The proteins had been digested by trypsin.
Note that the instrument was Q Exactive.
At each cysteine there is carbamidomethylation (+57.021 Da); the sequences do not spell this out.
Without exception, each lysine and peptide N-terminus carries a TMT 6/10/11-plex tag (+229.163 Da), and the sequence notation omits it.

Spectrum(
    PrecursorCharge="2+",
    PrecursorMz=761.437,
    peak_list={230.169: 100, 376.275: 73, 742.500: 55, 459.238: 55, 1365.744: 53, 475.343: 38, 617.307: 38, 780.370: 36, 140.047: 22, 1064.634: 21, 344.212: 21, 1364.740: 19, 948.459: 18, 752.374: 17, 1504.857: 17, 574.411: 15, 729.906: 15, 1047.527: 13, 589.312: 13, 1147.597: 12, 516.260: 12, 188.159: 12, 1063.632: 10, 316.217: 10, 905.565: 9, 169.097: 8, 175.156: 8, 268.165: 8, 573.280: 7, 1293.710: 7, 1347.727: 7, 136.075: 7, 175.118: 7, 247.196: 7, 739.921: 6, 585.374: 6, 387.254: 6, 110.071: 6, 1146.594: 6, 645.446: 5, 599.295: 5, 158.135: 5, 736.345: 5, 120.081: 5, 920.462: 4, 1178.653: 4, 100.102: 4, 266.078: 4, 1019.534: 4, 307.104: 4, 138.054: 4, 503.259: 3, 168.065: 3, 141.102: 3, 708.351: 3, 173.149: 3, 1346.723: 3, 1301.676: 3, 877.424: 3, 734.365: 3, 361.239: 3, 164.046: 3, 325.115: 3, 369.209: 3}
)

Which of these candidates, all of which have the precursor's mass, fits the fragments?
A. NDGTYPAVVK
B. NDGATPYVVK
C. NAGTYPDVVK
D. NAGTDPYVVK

A, namely NDGTYPAVVK.

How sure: 0.99
Annotated peaks: [(376.275, "y1"), (475.343, "y2"), (574.411, "y3"), (645.446, "y4"), (742.500, "y5"), (905.565, "y6"), (1063.632, "y8"), (1178.653, "y9"), (344.212, "b1"), (459.238, "b2"), (516.260, "b3"), (617.307, "b4"), (780.370, "b5"), (877.424, "b6"), (948.459, "b7"), (1047.527, "b8"), (1146.594, "b9"), (599.295, "b4-H2O"), (316.217, "a1"), (589.312, "a4"), (752.374, "a5"), (920.462, "a7"), (1019.534, "a8"), (141.102, "int. PA-CO"), (169.097, "int. PA"), (268.165, "int. PAV"), (136.075, "imm. Y"), (230.169, "tag ion")]